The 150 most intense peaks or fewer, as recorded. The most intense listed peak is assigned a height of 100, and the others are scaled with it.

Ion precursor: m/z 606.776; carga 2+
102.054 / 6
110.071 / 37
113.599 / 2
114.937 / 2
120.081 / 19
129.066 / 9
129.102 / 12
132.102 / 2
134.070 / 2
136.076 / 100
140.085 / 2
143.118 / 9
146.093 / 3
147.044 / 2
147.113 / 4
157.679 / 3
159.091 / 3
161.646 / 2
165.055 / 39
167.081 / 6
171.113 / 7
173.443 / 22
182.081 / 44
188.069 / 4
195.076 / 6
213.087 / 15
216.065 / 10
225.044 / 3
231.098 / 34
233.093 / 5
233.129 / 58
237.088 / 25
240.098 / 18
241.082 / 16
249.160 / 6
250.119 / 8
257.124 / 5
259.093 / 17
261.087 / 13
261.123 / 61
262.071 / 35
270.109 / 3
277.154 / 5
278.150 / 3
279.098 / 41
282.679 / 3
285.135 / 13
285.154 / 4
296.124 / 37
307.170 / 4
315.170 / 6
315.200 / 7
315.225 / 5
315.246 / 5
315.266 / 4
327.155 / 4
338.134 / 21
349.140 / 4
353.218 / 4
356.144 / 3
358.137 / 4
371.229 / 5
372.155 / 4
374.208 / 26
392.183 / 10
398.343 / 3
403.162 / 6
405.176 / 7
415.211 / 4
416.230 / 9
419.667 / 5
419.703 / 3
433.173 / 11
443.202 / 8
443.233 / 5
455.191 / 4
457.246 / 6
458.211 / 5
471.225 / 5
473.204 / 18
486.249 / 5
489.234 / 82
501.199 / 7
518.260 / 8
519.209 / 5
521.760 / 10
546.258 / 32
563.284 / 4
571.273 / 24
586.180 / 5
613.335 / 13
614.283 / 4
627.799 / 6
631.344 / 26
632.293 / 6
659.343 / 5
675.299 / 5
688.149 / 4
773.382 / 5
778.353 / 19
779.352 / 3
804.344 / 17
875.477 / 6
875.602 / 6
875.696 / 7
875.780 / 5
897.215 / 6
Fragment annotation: 182.081: y1 +Y, 296.124: y2 +N, 259.093: b2 +EE, 356.144: b3 +P, 519.209: b4 +Y, 632.293: b5 +L, 804.344: b7 +DG, 279.098: y2-NH3, 392.183: y3-NH3, 241.082: b2-H2O, 338.134: b3-H2O, 501.199: b4-H2O, 614.283: b5-H2O, 102.054: a1, 231.098: a2, 285.154: int(GIN), 374.208: int(PYL), 489.234: int(PYLD), 546.258: int(PYLDG), 659.343: int(PYLDGI), 136.076: immonium Y
Proposed peptide: EEPYLDGINY, confident
Theoretical neutral mass: 1211.5346 Da | Share of listed intensity explained: 39% | Bonds covered: 7 of 9 | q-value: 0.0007 | Protein: Structural maintenance of chromosomes protein 1A (SMC1A, Q14683) | Residues: 1104-1113 | Species: Homo sapiens | Neutral mass: 1211.537 Da

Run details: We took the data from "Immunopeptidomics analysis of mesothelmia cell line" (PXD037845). The sample under study is from Homo sapiens. Measurement was carried out with no protease digestion. Data were collected on Orbitrap Fusion.